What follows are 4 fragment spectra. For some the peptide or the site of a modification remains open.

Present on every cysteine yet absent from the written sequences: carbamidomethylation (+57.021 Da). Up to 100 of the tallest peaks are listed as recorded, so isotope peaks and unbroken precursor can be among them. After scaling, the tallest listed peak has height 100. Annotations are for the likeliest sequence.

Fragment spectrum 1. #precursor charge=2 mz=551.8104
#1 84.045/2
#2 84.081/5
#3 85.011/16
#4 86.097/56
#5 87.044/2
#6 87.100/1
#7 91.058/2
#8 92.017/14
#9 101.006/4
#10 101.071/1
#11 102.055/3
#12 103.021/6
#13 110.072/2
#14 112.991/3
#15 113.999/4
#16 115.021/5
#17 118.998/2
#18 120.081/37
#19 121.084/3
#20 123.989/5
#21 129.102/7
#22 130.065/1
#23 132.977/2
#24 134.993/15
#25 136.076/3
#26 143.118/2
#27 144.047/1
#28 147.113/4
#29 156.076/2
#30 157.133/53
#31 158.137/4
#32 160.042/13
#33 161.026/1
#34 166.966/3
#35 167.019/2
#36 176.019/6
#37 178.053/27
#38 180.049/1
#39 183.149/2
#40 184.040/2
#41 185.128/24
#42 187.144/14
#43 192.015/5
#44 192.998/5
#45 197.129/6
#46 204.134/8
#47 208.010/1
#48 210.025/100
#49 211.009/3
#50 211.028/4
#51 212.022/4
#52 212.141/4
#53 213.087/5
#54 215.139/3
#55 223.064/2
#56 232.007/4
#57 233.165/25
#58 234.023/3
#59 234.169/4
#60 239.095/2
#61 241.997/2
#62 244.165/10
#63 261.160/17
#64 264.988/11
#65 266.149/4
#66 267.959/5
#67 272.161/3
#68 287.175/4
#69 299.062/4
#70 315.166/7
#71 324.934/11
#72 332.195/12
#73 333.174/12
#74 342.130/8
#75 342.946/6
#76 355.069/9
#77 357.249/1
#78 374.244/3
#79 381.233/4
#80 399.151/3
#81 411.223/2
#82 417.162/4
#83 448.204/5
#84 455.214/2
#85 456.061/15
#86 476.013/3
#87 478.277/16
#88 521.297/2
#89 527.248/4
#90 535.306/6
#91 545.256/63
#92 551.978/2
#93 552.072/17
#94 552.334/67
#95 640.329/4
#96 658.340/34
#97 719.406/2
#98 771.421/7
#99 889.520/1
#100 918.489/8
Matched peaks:
ion	m/z
y_1 +K	147.113
y_2 +G	204.134
y_3 +E	333.174
y_4 +D	448.204
y_5 +P	545.256
y_6 +L	658.340
y_7 +I	771.421
y_8 +F	918.489
b_2 +AI	185.128
b_3 +F	332.195
y_1-H2O	129.102
y_3-H2O	315.166
y_5-H2O	527.248
y_6-H2O	640.329
a_2	157.133
int. PDE	342.130
int. IFI	374.244
int. PDEG	399.151
int. LPDE	455.214
E-H2O immonium	84.045
K-NH3 immonium	84.081
L/I immonium	86.097
E immonium	102.055
F immonium	120.081
L/I immonium M+1	87.100
F immonium M+1	121.084
a_2 M+1	158.137
Top hit: AIFILPDEGK
How sure: secure
Competing matches: nothing close

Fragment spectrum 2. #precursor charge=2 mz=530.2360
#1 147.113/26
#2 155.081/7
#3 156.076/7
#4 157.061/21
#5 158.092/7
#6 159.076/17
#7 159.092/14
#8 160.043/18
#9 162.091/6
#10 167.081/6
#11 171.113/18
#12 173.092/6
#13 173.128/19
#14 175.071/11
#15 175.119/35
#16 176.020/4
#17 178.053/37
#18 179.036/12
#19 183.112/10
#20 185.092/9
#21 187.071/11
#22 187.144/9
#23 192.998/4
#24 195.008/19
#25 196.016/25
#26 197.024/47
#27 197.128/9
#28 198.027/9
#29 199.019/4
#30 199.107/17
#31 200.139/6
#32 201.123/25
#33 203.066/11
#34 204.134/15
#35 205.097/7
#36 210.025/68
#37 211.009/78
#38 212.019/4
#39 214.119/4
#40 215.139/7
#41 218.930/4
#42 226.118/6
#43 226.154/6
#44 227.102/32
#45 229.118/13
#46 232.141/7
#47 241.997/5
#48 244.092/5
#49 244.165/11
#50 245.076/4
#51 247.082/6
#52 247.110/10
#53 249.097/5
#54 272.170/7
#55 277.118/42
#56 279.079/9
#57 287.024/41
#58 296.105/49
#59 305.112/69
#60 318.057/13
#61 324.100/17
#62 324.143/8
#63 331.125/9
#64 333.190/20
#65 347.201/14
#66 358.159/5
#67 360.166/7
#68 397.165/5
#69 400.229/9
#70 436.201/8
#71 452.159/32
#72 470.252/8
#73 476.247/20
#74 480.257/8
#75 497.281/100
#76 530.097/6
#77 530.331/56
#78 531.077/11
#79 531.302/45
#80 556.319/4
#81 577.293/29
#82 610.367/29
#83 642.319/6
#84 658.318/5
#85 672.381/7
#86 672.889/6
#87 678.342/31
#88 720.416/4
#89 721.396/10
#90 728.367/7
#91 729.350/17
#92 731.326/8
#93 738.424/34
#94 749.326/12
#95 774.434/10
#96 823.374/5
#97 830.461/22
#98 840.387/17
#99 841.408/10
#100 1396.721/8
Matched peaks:
ion	m/z
y_1 +K	147.113
y_2 +W	333.190
y_3 +H	470.252
y_5 +MQ	729.350
b_2 +SD	203.066
b_3 +Q	331.125
y_6-NH3	840.387
a_2	175.071
W immonium	159.092
Top hit: SDQMQHWK
How sure: uncertain
Competing matches: nothing close

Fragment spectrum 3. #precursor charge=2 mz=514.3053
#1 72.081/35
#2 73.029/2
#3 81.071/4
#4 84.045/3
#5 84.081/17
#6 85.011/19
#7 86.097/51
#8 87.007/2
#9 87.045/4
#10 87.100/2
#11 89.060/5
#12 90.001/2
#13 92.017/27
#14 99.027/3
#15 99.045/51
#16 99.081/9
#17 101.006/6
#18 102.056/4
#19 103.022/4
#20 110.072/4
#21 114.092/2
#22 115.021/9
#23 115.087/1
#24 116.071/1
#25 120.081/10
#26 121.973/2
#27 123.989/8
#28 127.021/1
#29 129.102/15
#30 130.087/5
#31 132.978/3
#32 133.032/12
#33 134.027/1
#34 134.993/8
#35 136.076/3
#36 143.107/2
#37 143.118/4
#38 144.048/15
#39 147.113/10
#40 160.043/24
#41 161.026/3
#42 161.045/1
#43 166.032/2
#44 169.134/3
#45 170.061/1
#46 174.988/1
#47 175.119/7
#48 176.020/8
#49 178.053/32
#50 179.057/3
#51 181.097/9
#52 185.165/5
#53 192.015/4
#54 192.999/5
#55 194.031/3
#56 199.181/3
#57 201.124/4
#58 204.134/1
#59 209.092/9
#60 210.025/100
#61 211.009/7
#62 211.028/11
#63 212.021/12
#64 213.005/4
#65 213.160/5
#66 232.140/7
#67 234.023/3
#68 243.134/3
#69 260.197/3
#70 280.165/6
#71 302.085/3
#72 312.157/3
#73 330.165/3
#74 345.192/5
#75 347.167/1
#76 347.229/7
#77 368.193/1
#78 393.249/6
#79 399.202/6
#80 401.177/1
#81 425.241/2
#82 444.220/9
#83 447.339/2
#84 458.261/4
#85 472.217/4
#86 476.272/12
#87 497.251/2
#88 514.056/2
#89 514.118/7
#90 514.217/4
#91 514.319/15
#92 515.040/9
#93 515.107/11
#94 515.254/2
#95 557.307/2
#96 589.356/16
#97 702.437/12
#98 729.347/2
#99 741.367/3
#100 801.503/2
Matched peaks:
ion	m/z
y_1 +K	147.113
y_2 +L	260.197
y_3 +S	347.229
y_4 +E	476.272
y_5 +I	589.356
y_6 +L	702.437
y_7 +V	801.503
y_1-H2O	129.102
y_1-NH3	130.087
y_4-H2O	458.261
b_2-H2O	209.092
a_1	102.056
int. IES-H2O	312.157
int. IES	330.165
V immonium	72.081
E-H2O immonium	84.045
K-NH3 immonium	84.081
L/I immonium	86.097
L/I immonium M+1	87.100
Top hit: EPVLIESLK
How sure: secure
Competing matches: nothing close

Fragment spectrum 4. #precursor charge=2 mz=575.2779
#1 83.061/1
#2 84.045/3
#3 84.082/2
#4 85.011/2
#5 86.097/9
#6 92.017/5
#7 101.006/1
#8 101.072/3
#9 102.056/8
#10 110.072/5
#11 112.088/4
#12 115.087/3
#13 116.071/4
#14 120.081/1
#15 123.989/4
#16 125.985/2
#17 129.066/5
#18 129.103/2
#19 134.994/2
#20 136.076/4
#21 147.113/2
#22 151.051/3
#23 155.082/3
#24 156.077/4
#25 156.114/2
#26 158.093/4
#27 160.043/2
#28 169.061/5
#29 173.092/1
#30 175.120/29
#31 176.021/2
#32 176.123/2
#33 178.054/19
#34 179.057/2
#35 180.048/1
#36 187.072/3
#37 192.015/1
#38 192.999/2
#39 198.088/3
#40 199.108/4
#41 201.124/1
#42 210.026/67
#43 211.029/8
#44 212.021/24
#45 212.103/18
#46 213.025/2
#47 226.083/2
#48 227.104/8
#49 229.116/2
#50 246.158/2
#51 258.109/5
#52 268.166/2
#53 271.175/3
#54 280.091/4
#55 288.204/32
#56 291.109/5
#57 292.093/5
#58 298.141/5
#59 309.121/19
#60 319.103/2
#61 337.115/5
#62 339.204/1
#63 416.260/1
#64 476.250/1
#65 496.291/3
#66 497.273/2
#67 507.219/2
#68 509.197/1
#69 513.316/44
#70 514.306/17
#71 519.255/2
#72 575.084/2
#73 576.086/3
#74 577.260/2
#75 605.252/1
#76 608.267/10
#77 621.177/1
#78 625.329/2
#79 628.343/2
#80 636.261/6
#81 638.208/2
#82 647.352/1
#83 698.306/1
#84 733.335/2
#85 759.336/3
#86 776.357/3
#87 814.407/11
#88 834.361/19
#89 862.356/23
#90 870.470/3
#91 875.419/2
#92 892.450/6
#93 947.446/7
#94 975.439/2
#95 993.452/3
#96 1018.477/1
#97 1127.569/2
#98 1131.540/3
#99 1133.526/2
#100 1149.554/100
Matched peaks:
ion	m/z
y_1 +R	175.120
y_2 +L	288.204
y_7	892.450
b_2 +AG	129.066
b_3 +E	258.109
b_6 +VQE[Cation:Na]	636.261
b_8 +PE	862.356
b_9 +L	975.439
y_1-NH3	158.093
y_2-NH3	271.175
y_4-H2O	496.291
y_4-NH3	497.273
y_6-NH3	776.357
y_7-NH3	875.419
a_2	101.072
a_6	608.267
a_8	834.361
a_9	947.446
precursor	1149.554
E-H2O immonium	84.045
L/I immonium	86.097
E immonium	102.056
R-NH3 immonium	112.088
y_1 M+1	176.123
Top hit: AGEVQEPELR + a sodium ion in place of a proton (+21.982 Da) (site open)
How sure: probable
Competing matches: nothing close

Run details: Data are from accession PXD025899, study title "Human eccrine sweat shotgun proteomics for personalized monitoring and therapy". The sample originates from Homo sapiens. Proteolytic enzyme: trypsin. The mass spectrometer was Q Exactive Plus. Multiply charged fragments may be listed at their singly charged m/z, since the data were charge-deconvoluted.